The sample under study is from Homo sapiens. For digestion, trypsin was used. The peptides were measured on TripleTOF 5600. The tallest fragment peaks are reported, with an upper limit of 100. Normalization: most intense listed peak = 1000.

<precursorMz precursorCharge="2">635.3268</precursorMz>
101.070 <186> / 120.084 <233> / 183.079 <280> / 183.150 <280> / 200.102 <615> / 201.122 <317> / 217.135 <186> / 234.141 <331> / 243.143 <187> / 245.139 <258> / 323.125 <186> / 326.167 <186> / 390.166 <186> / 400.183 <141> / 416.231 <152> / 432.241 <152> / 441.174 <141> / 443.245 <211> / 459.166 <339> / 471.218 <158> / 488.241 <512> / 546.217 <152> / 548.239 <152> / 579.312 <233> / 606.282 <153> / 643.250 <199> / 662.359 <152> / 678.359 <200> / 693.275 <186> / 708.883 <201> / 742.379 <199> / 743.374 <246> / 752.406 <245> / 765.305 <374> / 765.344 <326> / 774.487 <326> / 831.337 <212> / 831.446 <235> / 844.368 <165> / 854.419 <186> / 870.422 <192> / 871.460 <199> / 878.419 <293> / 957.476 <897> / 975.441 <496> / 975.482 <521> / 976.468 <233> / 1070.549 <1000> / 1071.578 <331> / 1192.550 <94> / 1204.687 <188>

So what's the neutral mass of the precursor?
Using (m/z − 1.00728) × 2, the mass is 1268.639 Da.

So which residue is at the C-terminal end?
Lysine, symbol K.

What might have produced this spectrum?
AQLSQYFDAVK
Confidence: 0.99

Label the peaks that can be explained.
432.241 → y4
579.312 → y5
742.379 → y6
870.422 → y7
957.476 → y8
1070.549 → y9
200.102 → b2
183.079 → b2-NH3
101.070 → imm. Q
120.084 → imm. F

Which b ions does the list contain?
b2.

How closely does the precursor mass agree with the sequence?
The calculated m/z comes out at 635.3273, for an error of -0.8 ppm.